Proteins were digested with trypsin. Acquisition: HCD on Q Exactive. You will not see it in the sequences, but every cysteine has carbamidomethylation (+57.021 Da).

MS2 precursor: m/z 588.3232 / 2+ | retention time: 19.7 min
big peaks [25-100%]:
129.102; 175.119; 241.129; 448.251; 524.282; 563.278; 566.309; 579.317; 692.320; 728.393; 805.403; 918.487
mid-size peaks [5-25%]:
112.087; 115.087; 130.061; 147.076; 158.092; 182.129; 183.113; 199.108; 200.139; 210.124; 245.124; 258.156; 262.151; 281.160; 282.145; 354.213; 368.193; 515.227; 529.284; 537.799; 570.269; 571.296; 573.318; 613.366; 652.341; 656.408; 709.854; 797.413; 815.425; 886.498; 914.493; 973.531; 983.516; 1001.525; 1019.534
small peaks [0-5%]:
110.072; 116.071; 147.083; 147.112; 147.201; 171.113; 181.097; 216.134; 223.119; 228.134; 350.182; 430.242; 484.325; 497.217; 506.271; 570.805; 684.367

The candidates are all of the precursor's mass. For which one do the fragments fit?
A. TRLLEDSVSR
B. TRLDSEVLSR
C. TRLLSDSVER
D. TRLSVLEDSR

TRLLEDSVSR, listed as A. Counting the matched b and y ions gives 16 for A, 8 for B, 8 for C and 8 for D.

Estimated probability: 99%
Marked peaks: 175.119 -> y1 +R | 262.151 -> y2 +S | 448.251 -> y4 +SV | 563.278 -> y5 +D | 282.145 -> y5++ | 692.320 -> y6 +E | 805.403 -> y7 +L | 918.487 -> y8 +L | 537.799 -> y9++ +R | 258.156 -> b2 +TR | 484.325 -> b4 +LL | 613.366 -> b5 +E | 728.393 -> b6 +D | 815.425 -> b7 +S | 914.493 -> b8 +V | 1001.525 -> b9 +S | 158.092 -> y1-NH3 | 245.124 -> y2-NH3 | 430.242 -> y4-H2O | 529.284 -> y9-NH3++ | 241.129 -> b2-NH3 | 354.213 -> b3-NH3 | 797.413 -> b7-H2O | 983.516 -> b9-H2O | 886.498 -> a8 | 973.531 -> a9 | 579.317 -> parent-H2O++ | 112.087 -> immonium R-NH3